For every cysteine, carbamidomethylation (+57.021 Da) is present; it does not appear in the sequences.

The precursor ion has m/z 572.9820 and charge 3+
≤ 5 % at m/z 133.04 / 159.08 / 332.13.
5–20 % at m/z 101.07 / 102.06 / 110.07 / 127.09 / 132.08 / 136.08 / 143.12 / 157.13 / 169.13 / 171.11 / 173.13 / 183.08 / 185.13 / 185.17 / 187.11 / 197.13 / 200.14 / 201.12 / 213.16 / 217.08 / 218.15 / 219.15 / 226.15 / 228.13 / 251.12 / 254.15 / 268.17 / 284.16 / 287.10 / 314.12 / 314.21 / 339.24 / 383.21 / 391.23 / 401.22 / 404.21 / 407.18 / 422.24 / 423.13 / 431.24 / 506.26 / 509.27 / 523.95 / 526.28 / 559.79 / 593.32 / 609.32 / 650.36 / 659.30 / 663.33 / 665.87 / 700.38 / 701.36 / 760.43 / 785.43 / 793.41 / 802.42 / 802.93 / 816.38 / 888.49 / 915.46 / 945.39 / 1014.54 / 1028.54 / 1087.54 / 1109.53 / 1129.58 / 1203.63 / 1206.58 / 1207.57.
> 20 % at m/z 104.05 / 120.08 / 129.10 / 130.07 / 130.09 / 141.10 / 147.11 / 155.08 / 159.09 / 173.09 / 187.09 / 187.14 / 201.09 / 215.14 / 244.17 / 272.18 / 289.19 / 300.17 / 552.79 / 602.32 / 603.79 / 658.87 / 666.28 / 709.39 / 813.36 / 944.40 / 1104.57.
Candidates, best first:
#1 LWTLVSEQTRVN(+0.98)AAK: 98%
Elemental formula: C76H125N21O24; Precursor error: +2.1 ppm; Matched intensity: 39%; Bond coverage: 12 of 14; Protein match: Large ribosomal subunit protein uL15 (RPL27A, P46776); Order not fixed by the main ion series: T9-V11
Ion assignments: 101.07 -> immonium Q, 102.06 -> immonium E, 129.10 -> y1-H2O, 130.09 -> y1-NH3, 147.11 -> y1, 159.09 -> immonium W, 200.14 -> y2-H2O, 201.12 -> y2-NH3, 218.15 -> y2, 272.18 -> a2, 289.19 -> y3, 300.17 -> b2, 314.21 -> internal TLV, 383.21 -> b3-H2O, 401.22 -> b3, 404.21 -> y4, 509.27 -> y9^2, 552.79 -> y10^2, 593.32 -> y11-H2O^2, 602.32 -> y11^2, 650.36 -> y12-NH3^2, 658.87 -> y12^2, 700.38 -> y13-H2O^2, 709.39 -> y13^2, 760.43 -> y7, 793.41 -> y14-H2O^2, 802.42 -> y14^2, 888.49 -> y8, 1087.54 -> y10-NH3, 1104.57 -> y10, 1203.63 -> y11

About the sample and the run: Taxon: Homo sapiens. Conditions of this sample: method: Q Exactive, LC-MS/MS. Proteins were subjected to digestion with trypsin. Fragmentation mode: HCD.